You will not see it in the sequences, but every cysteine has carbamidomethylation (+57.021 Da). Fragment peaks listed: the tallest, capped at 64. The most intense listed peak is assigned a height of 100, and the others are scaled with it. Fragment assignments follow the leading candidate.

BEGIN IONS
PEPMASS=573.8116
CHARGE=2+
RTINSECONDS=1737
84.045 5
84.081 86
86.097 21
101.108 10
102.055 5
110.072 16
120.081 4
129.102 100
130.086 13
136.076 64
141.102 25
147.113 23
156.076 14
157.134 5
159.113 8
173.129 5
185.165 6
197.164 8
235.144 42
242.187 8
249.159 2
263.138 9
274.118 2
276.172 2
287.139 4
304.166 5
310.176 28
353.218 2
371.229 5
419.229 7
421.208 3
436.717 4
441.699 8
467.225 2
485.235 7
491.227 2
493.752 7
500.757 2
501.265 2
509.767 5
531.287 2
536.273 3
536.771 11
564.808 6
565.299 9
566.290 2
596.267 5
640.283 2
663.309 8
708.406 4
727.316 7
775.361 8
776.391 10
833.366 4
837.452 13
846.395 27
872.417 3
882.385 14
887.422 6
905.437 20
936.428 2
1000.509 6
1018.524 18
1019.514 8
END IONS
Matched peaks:
147.113 y1
310.176 y2
663.309 y5
776.391 y6
905.437 y7
1018.524 y8
509.767 y8 2+
242.187 b2
371.229 b3
708.406 b6
837.452 b7
419.229 b7 2+
1000.509 b8
500.757 b8 2+
129.102 y1-H2O
130.086 y1-NH3
421.208 y3-H2O
887.422 y7-H2O
353.218 b3-H2O
101.108 a1
564.808 p-H2O 2+
565.299 p-NH3 2+
467.225 internal ELSH
84.045 Imm-E-H2O
84.081 Imm-K-NH3
86.097 Imm-L/I
102.055 Imm-E
110.072 Imm-H
136.076 Imm-Y
Hits:
1) KLELSHEYK (firm, 99%)
Molecular formula: C52H83N13O16
Calculated monoisotopic mass: 1145.6081 Da
Precursor mass error: +0.5 ppm
Matched intensity: 65%
Cleavages seen: 7 of 8
Species: Homo sapiens

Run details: The sample derives from Homo sapiens. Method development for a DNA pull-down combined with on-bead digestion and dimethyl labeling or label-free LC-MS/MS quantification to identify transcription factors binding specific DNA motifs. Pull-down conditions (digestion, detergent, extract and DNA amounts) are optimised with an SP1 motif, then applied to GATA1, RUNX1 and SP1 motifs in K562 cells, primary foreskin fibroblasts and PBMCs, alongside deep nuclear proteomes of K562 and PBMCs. Sample details: material: peripheral blood mononuclear cell nuclear extract; treatment: none (nuclear proteome); extract: nuclear extract, FASP digest; method: label-free, SAX fractionation; fraction: SAX pH 8. Proteins were digested with trypsin. Peptide fragmentation: HCD.